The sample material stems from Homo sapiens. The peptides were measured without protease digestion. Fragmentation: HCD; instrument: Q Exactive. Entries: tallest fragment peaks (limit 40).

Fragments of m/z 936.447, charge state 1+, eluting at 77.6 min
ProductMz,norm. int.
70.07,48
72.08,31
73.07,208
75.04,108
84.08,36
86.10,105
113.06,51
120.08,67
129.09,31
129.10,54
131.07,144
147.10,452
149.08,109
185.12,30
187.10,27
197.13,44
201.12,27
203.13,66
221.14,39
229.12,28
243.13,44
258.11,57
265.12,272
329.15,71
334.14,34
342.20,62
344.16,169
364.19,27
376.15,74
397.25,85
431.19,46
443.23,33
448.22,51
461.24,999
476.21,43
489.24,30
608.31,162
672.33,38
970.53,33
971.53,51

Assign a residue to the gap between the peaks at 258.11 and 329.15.
The gap equals 71.04 and corresponds to alanine (A), which has a residue mass of 71.04.

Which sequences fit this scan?
GEAAFPVM(+15.99)V
Chance of being right: 99%

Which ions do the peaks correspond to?
immonium P	70.07
immonium V	72.08
immonium F	120.08
int. PV	197.13
y2-CH4SO	201.12
b3	258.11
y2	265.12
b4	329.15
int. PVM(+15.99)	344.16
y3	364.19
y4-CH4SO	397.25
y4-H2O	443.23
a5	448.22
y4	461.24
b5	476.21
y5	608.31

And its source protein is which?
TRPM8 channel-associated factor 2 (TCAF2, A6NFQ2), residues 34 to 42.

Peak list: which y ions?
y2, y3, y4 and y5.